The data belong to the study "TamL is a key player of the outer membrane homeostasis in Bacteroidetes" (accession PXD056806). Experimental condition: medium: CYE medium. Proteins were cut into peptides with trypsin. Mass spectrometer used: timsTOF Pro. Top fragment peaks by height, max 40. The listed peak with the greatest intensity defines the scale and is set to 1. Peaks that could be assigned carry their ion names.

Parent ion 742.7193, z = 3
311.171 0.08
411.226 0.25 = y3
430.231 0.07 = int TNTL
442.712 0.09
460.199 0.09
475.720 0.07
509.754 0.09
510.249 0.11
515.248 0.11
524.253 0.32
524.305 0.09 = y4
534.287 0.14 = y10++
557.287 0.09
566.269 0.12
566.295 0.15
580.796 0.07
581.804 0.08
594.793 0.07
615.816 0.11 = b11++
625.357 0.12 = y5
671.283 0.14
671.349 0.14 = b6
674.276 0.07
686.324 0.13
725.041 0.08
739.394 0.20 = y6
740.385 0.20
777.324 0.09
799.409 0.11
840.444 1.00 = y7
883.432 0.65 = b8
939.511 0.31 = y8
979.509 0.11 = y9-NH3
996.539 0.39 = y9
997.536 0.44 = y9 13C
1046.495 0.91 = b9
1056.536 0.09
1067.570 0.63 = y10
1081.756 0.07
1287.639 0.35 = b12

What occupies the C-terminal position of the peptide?
K (lysine).

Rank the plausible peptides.
1) VLGHYTPDYLAGVTNTLTYK | confident

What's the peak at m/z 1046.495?
m/z 1046.495, ion b9, the first 9 residues (VLGHYTPDY), charge 1+.

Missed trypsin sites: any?
No missed sites.

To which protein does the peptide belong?
SusC/RagA family TonB-linked outer membrane protein (BKM63_19120, A0A1J7BN29), residues 853 to 872 (shared; other genes: 1).